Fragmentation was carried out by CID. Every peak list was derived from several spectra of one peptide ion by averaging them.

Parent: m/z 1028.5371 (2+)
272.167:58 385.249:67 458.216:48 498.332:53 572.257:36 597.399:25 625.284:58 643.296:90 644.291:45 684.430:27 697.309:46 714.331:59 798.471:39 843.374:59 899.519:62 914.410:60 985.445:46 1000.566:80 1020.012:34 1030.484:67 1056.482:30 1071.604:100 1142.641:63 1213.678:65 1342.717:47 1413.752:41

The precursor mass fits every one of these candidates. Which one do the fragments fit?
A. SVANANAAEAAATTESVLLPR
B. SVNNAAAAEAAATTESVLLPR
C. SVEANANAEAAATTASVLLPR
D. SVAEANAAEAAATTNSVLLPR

D (SVAEANAAEAAATTNSVLLPR). Matched b and y ion counts: 5 for A, 5 for B, 6 for C and 21 for D.

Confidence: 99%
Peak identities: 1071.604 y(10), 643.296 b(7), 1000.566 y(9), 385.249 y(3), 1213.678 y(12), 1142.641 y(11), 899.519 y(8), 914.410 b(10), 843.374 b(9), 714.331 b(8), 625.284 b(7)-H2O, 272.167 y(2), 498.332 y(4), 458.216 b(5), 1342.717 y(13), 985.445 b(11), 697.309 b(8)-NH3, 644.291 b(7) M+1, 1413.752 y(14), 798.471 y(7), 572.257 b(6), 1020.012 p-NH3²⁺, 1056.482 b(12), 684.430 y(6), 597.399 y(5)